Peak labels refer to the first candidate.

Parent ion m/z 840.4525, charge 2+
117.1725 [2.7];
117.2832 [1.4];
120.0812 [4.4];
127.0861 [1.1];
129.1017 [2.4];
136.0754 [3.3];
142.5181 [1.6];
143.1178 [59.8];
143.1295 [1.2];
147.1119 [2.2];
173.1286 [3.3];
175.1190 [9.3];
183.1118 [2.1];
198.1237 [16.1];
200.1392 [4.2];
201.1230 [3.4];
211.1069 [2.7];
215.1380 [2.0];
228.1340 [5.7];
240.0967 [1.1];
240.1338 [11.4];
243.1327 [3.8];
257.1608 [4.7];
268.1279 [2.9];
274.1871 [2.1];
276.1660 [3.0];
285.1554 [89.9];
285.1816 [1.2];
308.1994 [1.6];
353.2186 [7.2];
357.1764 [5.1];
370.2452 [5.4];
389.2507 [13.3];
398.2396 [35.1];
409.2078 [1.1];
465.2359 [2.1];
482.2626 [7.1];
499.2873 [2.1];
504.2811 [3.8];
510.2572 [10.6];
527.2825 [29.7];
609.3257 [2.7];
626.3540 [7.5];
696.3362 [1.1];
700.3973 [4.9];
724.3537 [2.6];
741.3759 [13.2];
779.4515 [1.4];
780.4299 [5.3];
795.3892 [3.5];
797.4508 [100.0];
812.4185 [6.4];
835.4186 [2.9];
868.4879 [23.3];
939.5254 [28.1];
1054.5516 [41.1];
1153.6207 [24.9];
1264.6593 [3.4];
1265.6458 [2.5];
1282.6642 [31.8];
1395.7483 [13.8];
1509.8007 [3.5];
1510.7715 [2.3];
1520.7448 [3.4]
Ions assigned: 175.1190: y1; 276.1660: y2; 389.2507: y3; 504.2811: y4; 700.3973: y6; 797.4508: y7; 868.4879: y8; 939.5254: y9; 1054.5516: y10; 1153.6207: y11; 1282.6642: y12; 1395.7483: y13; 1509.8007: y14; 285.1554: b2; 398.2396: b3; 527.2825: b4; 626.3540: b5; 741.3759: b6; 812.4185: b7; 780.4299: y7-NH3; 1264.6593: y12-H2O; 1265.6458: y12-NH3; 268.1279: b2-NH3; 510.2572: b4-NH3; 609.3257: b5-NH3; 724.3537: b6-NH3; 795.3892: b7-NH3; 143.1178: a1; 257.1608: a2; 370.2452: a3; 499.2873: a4; 200.1392: int. NI-CO; 215.1380: int. LT; 228.1340: int. NI; 240.1338: int. AAP; 243.1327: int. IE; 357.1764: int. NIE; 409.2078: int. PPVD
Best candidate: [Carbamidomethyl]-LNIEVDAAPPVDLTR
Match confidence: 0.80
Precursor neutral mass: 1678.890 Da

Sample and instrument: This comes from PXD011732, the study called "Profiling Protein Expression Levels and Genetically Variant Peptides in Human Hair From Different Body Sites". Sample: Homo sapiens. The peptides result from digestion with trypsin. Measured on Q Exactive (HCD).